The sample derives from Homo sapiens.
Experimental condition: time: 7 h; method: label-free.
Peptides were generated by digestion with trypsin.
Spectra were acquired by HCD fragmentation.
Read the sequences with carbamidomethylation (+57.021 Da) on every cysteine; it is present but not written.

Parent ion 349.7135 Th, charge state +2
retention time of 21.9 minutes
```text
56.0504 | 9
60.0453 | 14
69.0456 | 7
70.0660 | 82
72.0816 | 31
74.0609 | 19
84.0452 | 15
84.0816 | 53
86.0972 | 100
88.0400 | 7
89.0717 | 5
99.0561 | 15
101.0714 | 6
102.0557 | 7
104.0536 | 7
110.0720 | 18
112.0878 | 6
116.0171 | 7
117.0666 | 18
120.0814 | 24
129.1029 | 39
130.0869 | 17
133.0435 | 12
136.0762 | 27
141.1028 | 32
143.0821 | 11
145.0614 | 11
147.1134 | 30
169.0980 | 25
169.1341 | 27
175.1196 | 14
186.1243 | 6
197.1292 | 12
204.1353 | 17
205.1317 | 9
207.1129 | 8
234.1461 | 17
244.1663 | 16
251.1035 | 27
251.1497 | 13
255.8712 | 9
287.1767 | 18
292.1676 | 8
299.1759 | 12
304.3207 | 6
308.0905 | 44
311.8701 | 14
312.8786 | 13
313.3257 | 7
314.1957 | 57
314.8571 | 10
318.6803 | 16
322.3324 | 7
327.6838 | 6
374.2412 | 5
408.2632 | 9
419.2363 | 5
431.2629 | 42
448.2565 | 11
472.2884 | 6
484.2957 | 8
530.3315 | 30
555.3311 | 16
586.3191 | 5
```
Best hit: APVGGLGK - 99%
Formula: C31H55N9O9 | Precursor error: +0.2 ppm | Share of listed intensity explained: 48% | Bonds covered: 6 of 7 | Protein match: Ubiquitin-protein ligase E3A (UBE3A, Q05086) | Protein positions: 815-822
Fragment annotation: 147.11 = y1, 204.14 = y2, 374.24 = y4, 431.26 = y5, 530.33 = y6, 314.20 = y7(2+), 169.10 = b2, 129.10 = y1-H2O, 130.09 = y1-NH3, 186.12 = y2-H2O, 141.10 = a2, 70.07 = imm. P, 72.08 = imm. V, 84.08 = imm. K-NH3, 86.10 = imm. L/I